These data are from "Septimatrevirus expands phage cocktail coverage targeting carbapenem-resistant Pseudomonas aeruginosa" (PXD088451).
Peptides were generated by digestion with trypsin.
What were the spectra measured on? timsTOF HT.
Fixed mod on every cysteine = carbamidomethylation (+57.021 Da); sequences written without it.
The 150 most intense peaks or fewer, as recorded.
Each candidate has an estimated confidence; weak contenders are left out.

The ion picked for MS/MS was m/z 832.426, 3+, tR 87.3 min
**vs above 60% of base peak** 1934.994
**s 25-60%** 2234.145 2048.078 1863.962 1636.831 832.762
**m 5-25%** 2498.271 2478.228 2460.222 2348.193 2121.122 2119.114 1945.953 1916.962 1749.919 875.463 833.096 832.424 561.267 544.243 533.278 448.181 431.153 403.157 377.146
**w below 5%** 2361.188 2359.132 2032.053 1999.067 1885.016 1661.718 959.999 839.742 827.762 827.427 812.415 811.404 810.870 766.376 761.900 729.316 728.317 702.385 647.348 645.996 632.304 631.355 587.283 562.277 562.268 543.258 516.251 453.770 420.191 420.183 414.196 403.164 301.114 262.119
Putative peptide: FNDALANLNQTFTTLENRVGEK, 99%
Elemental formula: C108H171N31O37; Intensity explained: 78%; Cleavages seen: 11 of 21; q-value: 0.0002; Protein: Internal (Core) protein (A0A6M4B765); Precursor neutral mass: 2494.256 Da; Order not shown by the fragments: Q10-T11, F12-E16, N17-K22
Annotated peaks: 702.385 y6; 647.348 y11 2+; 761.900 y13 2+; 1636.831 y14; 1749.919 y15; 875.463 y15 2+; 1863.962 y16; 1934.994 y17; 2048.078 y18; 2119.114 y19; 2234.145 y20; 2348.193 y21; 262.119 b2; 377.146 b3; 448.181 b4; 561.267 b5; 632.304 b6; 431.153 b4-NH3; 543.258 b5-H2O; 544.243 b5-NH3; 420.191 a4; 832.424 p 3+; 301.114 int(NDA); 414.196 int(NDAL); 562.268 b5 isotope; 832.762 p 3+ isotope; 833.096 p 3+ 2nd isotope